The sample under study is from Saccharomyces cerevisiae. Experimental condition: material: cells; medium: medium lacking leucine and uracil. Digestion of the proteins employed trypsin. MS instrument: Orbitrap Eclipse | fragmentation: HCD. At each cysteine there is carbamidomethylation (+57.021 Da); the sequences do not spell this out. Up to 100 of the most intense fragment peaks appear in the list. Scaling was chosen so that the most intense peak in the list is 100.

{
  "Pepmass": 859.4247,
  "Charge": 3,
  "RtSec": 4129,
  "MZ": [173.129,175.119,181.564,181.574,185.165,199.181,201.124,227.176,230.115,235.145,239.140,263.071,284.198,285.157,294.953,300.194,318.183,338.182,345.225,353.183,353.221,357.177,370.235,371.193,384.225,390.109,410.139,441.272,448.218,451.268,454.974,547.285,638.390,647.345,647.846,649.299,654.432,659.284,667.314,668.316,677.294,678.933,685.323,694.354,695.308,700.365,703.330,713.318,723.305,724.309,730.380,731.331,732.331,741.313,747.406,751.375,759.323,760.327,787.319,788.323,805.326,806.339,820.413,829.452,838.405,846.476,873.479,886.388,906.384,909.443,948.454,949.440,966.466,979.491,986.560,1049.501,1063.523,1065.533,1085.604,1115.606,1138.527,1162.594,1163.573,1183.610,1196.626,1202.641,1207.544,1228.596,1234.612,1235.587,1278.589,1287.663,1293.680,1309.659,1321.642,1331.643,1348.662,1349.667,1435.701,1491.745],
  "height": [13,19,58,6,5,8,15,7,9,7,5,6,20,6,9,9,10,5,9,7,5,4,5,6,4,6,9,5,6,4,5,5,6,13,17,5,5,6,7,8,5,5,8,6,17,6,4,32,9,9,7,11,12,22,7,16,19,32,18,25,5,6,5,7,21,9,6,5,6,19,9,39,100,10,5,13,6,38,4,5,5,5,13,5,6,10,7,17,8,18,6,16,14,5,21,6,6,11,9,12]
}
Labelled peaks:
175.119  y1
338.182  y2
451.268  y3
694.354  y5
751.375  y6
838.405  y7
909.443  y8
966.466  y9
1065.533  y10
1228.596  y11
201.124  b2
300.194  b3
747.406  b6
846.476  b7
1235.587  b10
1348.662  b11
948.454  y9-18
949.440  y9-17
730.380  b6-17
829.452  b7-17
1331.643  b11-17
173.129  a2
357.177  internal-NEL
384.225  internal-NK(+42.01)V
390.109  internal-NCD
448.218  internal-YNK(+42.01)
547.285  internal-VYNK(+42.01)
Proposed sequence: SLVYNK(+42.01)VNCDLYVGASGNELYR (prob. 99%)
Modified residues: acetylation on K6
Chemical formula: C113H174N30O37S
Error: +5.7 ppm
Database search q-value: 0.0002
From protein: Ribosome biogenesis protein ENP2 (ENP2, P48234)
Measured neutral mass: 2575.252 Da
Further peaks fit a co-eluting peptide: GLFISDDTTNPVIVAR [z=2] - b3 318.183, y3 345.225, y6 654.432, y10 1085.604, y12 1287.663